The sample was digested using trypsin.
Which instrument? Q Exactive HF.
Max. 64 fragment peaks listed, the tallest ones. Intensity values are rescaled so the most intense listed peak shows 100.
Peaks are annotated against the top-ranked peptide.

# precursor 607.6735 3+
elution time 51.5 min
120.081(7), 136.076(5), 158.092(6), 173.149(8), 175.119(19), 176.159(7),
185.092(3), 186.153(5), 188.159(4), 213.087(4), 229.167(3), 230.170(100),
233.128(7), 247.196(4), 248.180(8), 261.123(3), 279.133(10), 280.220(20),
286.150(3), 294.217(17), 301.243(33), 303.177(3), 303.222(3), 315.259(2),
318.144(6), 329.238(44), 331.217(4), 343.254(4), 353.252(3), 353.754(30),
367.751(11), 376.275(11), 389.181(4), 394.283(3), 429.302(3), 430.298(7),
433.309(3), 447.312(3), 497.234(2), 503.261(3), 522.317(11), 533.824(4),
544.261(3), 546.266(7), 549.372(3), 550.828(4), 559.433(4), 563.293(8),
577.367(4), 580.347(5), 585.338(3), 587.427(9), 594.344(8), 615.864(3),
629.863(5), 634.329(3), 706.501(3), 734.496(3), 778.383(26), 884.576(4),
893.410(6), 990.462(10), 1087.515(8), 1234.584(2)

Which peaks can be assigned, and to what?
y1 +R 175.119; y3 +GA 303.177; y5 +PY 563.293; y6 +A 634.329; y8 +GS 778.383; y9 +D 893.410; y10 +P 990.462; y11 +P 1087.515; y11++ 544.261; y12 +F 1234.584; b1 +[+229.1629]-K[+229.1629] 587.427; b1++ 294.217; b2 +F 734.496; b2++ 367.751; b5++ +PPD 522.317; b6++ +G 550.828; b7++ +S 594.344; b8++ +A 629.863; y1-NH3 158.092; y3-NH3 286.150; y5-NH3 546.266; b7-H2O++ 585.338; a1 559.433; a2 706.501; int. PYG 318.144; int. APYG 389.181; imm(F) 120.081; imm(Y) 136.076; whole tag 230.170

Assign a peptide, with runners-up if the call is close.
[+229.1629]-K[+229.1629]FPPDGSAPYGAR - 0.99

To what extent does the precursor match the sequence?
The m/z calculates to 607.6735, so the error is 0.0 ppm.

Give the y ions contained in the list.
y1, y3, y5, y6, y8, y9, y10, y11 and y12.

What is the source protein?
Fructose-1,6-bisphosphatase 1 (Fbp1, Q9QXD6), residues 232 to 244.